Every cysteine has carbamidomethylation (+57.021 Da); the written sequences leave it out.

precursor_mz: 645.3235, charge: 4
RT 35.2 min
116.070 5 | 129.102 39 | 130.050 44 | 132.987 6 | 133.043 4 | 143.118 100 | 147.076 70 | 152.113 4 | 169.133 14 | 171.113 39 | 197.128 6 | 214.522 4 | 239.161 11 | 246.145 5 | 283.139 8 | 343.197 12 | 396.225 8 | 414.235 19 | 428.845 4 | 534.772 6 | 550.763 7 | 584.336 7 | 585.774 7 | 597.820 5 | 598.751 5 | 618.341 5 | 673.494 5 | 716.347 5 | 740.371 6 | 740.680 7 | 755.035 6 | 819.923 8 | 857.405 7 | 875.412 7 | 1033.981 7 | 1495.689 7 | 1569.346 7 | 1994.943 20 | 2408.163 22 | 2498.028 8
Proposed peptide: AVGDKLPECEAVCGKPKNPANPVQ
Match confidence: 90%
Alternative assignments: none close
Modifications: only the fixed ones
Elemental formula: C109H180N32O36S2
Calculated monoisotopic mass: 2577.2679 Da
Matched intensity: 67%
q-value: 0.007
Peak annotations: 130.050 [y1-NH3], 133.043 [immonium C(cam)], 143.118 [a2], 147.076 [y1], 169.133 [int. PV-CO], 171.113 [b2], 197.128 [int. PV], 246.145 [y2], 283.139 [int. NPA], 343.197 [y3], 414.235 [int. GDKL], 584.336 [b6], 585.774 [b11++], 1994.943 [y18], 2408.163 [y22]

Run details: Sampled organism(s): Homo sapiens. The sample: material: blood plasma; extract: acetonitrile precipitation and HLB solid-phase extraction (peptides). Enzyme: none (no digestion step). The data come from Q Exactive.